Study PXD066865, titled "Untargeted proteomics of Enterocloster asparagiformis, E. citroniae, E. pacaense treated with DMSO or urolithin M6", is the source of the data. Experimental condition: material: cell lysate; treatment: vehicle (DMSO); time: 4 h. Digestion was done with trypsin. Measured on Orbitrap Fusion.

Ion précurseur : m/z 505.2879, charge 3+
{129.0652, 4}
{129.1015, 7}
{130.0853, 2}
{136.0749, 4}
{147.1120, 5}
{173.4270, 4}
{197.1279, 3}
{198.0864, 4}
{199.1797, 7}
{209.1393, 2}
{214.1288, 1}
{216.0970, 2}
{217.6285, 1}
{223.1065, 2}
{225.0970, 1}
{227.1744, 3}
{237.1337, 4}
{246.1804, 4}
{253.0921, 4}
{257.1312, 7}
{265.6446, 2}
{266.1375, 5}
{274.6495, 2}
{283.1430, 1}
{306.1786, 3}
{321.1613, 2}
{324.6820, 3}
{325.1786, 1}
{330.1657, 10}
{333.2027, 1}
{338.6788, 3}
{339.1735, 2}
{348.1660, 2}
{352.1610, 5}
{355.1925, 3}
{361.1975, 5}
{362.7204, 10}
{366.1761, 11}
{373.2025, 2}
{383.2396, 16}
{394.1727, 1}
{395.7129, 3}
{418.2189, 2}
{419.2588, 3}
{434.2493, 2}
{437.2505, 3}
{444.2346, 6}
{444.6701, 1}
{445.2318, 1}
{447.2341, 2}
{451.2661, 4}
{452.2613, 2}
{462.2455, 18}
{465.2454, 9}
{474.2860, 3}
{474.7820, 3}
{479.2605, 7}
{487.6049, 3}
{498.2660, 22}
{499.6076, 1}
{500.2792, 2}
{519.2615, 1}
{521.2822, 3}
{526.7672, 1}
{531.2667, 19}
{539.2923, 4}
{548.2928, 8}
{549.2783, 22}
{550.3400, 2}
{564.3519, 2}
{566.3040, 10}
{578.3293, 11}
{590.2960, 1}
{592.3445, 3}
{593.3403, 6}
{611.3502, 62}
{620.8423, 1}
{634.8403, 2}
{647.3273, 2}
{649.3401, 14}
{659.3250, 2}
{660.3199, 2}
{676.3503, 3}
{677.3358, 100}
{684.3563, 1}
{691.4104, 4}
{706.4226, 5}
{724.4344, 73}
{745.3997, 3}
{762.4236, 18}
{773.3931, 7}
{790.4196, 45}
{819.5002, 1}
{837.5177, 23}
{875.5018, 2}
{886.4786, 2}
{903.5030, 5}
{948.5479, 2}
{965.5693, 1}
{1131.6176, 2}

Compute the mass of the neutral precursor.
The expression (m/z − 1.00728) × 3 evaluates to 1512.842 Da.

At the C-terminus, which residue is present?
Lysine (K).

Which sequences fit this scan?
RGFTSQIIIDHVK
Certainty: firm, 99%

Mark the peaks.
677.3358 (b6); 724.4344 (y6); 611.3502 (y5); 790.4196 (b7); 837.5177 (y7); 498.2660 (y4); 549.2783 (b5); 531.2667 (b5-H2O); 462.2455 (b4); 762.4236 (a7); 383.2396 (y3); 649.3401 (a6); 366.1761 (internal-IDH); 362.7204 (y6++); 330.1657 (b6-H2O++); 465.2454 (internal-IDHV); 479.2605 (internal-IIDH); 129.1015 (y1-H2O); 199.1797 (internal-II-CO); 773.3931 (b7-NH3); 444.2346 (b4-H2O); 593.3403 (y5-H2O); 266.1375 (b5-H2O++); 903.5030 (b8); 706.4226 (y6-H2O); 147.1120 (y1); 361.1975 (b3); 352.1610 (internal-DHV); 237.1337 (internal-HV); 253.0921 (internal-DH); 246.1804 (y2); 198.0864 (internal-SQ-H2O); 306.1786 (y5++); 521.2822 (a5); 227.1744 (internal-II); 395.7129 (b7++); 474.7820 (y8-NH3++); 474.2860 (y8-H2O++); 419.2588 (y7++); 659.3250 (b6-H2O); 948.5479 (y8-NH3); 1131.6176 (b10); 130.0853 (y1-NH3); 434.2493 (a4); 634.8403 (b11++); 216.0970 (internal-SQ); 339.1735 (b6++); 500.2792 (b9-NH3++); 886.4786 (b8-NH3); 209.1393 (internal-HV-CO); 499.6076 (prec-NH3+++); 333.2027 (a3); 819.5002 (y7-H2O); 214.1288 (b2); 965.5693 (y8); 225.0970 (internal-DH-CO)

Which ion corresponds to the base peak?
The ion at m/z 677.3358 is b6, corresponding to the first 6 residues (RGFTSQ), charge 1+.

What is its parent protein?
Sirohydrochlorin cobaltochelatase (GPL26_20975, A0AA41K827, Enterocloster citroniae), residues 128 to 140; number of other genes with the same peptide: 3.

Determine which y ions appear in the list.
y1, y2, y3, y4, y5, y6, y7 and y8.